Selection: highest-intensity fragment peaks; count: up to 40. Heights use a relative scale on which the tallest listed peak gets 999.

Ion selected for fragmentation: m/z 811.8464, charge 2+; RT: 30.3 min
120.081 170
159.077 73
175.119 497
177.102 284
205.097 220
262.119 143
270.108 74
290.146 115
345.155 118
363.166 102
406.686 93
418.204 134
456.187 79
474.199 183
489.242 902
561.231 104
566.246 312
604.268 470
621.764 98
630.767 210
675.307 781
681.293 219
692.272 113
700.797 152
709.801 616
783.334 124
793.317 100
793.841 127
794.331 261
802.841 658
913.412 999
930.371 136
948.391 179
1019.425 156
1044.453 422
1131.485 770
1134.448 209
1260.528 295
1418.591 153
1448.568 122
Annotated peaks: y1 = 175.119 | y2 = 290.146 | y3 = 418.204 | y4 = 489.242 | y5 = 604.268 | y6 = 675.307 | y7 2+ = 406.686 | y8 = 913.412 | y9 = 1044.453 | y10 = 1131.485 | y10 2+ = 566.246 | y11 = 1260.528 | y11 2+ = 630.767 | y12 2+ = 681.293 | y13 = 1418.591 | y13 2+ = 709.801 | y14 2+ = 783.334 | b2 = 205.097 | b3 = 262.119 | b4 = 363.166 | b9 = 948.391 | b10 = 1019.425 | b11 = 1134.448 | b14 = 1448.568 | y11-H2O 2+ = 621.764 | y13-H2O 2+ = 700.797 | b4-H2O = 345.155 | b5-H2O = 474.199 | b6-H2O = 561.231 | b7-H2O = 692.272 | b8-H2O = 793.317 | b9-H2O = 930.371 | a2 = 177.102 | precursor-H2O 2+ = 802.841 | int. GT = 159.077 | F immonium = 120.081
Shortlist: {"GFGTESMTHADAQDR": 0.99}
Formula: C65H99N21O26S; Monoisotopic mass: 1621.6791 Da; Precursor error: -0.5 ppm; Species: Homo sapiens; Neutral mass: 1621.678 Da

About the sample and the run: Organism(s): Homo sapiens. For these spectra the fragmentation method was HCD.